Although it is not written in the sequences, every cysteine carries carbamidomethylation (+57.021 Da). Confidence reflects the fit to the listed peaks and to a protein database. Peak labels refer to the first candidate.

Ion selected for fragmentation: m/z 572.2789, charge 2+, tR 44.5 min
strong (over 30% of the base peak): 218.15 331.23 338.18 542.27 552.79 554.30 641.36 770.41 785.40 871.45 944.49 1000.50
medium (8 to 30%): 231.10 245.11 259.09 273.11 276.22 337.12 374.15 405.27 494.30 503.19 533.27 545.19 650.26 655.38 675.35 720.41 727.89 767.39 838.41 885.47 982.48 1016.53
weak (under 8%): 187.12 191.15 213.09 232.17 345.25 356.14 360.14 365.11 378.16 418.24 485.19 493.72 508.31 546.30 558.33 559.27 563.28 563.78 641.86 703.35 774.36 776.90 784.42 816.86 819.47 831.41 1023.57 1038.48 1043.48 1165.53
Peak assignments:
770.41,y5
871.45,y6 +T
1000.50,y7 +E
273.11,b2 +(ac)-TE
374.15,b3 +T
503.19,b4 +E
650.26,b5 +F
982.48,y7-H2O
356.14,b3-H2O
485.19,b4-H2O
245.11,a2
563.28,parent-H2O 2+
360.14,int(ETE)
378.16,int(TEF)
563.78,parent-H2O 2+ isotope
Leading candidate: (ac)-TETEFYRR
ID confidence: 0.90
Mods: acetylation on the N-terminus; Chemical formula: C50H74N14O17; Precursor mass error: +6.6 ppm; Explained intensity: 31%; Protein: Beta-mannosidase (MANBA, O00462); Location: 632-639; Protein's organism: Homo sapiens; Order not shown by the fragments: Y6-R8

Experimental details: Organism of origin: Homo sapiens. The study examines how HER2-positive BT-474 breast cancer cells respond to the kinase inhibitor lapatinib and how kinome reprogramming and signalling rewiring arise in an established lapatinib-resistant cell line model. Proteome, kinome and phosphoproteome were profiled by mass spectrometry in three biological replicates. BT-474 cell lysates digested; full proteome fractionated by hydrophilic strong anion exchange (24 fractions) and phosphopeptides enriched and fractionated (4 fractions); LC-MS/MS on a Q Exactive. Experimental condition: strain: BT-474; material: cultured breast cancer cells; extract: full proteome, hydrophilic strong anion exchange fractionation; fraction: 24. Digestion: trypsin. The spectra were recorded with HCD fragmentation.